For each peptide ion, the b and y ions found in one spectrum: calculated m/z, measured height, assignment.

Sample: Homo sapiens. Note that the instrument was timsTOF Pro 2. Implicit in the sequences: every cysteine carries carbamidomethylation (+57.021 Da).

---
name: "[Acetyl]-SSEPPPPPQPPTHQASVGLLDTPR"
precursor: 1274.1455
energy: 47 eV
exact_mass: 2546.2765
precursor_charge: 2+
mz: [346.124,540.230,373.219,637.283,1028.573,870.504]
intensity: [100,88,85,54,44,29]
assignment: ["b3+","b5+","y3+","b6+","y10+","y8+"]

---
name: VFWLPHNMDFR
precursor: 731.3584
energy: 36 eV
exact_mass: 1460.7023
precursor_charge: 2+
mz: [916.409,322.187,433.223,819.357,568.255,682.298,1215.573,780.419,546.307,1029.493,437.214,1140.530]
intensity: [100,81,67,65,39,35,34,32,28,22,21,19]
assignment: ["y7+","y2+","b3+","y6+","y4+","y5+","y9+","b6+","b4+","y8+","y3+","b9+"]

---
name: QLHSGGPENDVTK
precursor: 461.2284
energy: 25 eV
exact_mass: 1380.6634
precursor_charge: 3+
mz: [401.701,430.211,347.229,580.284,462.256,576.299,705.341]
intensity: [100,98,53,42,26,23,21]
assignment: ["y7++","y8++","y3+","b6+","y4+","y5+","y6+"]

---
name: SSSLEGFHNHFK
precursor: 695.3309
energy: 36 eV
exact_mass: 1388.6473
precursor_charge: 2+
mz: [294.181,1215.591,682.342,431.240,959.422]
intensity: [100,78,63,59,56]
assignment: ["y2+","y10+","y5+","y3+","b9+"]

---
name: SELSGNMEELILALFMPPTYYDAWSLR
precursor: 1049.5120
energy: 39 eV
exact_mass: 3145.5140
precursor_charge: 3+
mz: [684.833,588.262,330.166,375.235,719.303,636.306,417.198,910.442,750.353,632.352,747.378,1368.658,1203.556,848.345,1073.505]
intensity: [100,33,27,26,25,25,22,15,13,13,13,13,9,7,6]
assignment: ["y11++","b6+","b3+","y3+","b7+","y10++","b4+","y7+","y12++","y5+","y6+","y11+","b11+","b8+","y8+"]

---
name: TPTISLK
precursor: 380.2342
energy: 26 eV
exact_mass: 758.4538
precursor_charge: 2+
mz: [658.413,460.313,413.239,347.229,561.361]
intensity: [100,75,51,16,16]
assignment: ["y6+","y4+","b4+","y3+","y5+"]

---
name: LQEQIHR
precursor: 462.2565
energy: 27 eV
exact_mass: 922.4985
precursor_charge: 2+
mz: [682.363,553.320,312.178,810.422,425.262,371.193,499.251,612.335,242.150,749.394]
intensity: [100,58,47,38,35,34,31,15,13,12]
assignment: ["y5+","y4+","y2+","y6+","y3+","b3+","b4+","b5+","b2+","b6+"]

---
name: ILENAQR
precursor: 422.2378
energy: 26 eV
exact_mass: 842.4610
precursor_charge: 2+
mz: [617.300,730.384,488.258,303.178,374.215,541.298,470.261,227.175]
intensity: [100,27,25,9,7,7,6,6]
assignment: ["y5+","y6+","y4+","y2+","y3+","b5+","b4+","b2+"]

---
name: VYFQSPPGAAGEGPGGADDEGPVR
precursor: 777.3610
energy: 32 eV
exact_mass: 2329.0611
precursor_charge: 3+
mz: [563.760,535.249,428.262,656.792,853.392,692.310,625.298,858.395,876.425,1069.491,1126.512,972.438,787.358,538.266,263.139,756.340,672.331,722.351,1204.563,486.723,628.281,804.866,1075.521,1261.585,896.908,557.304,410.207,371.240,458.212,947.462,1018.499,960.938,915.417]
intensity: [100,70,43,38,34,33,33,28,23,23,22,20,20,18,18,18,17,16,15,15,15,15,14,14,13,12,10,9,8,8,8,4,4]
assignment: ["y12++","y11++","y4+","y14++","y19++","y15++","b5+","y8+","b8+","y11+","y12+","y10+","y7+","b4+","b2+","y17++","y6+","b6+","b12+","y10++","y13++","y18++","b11+","b13+","y20++","y5+","b3+","y3+","y9++","b9+","b10+","y21++","y9+"]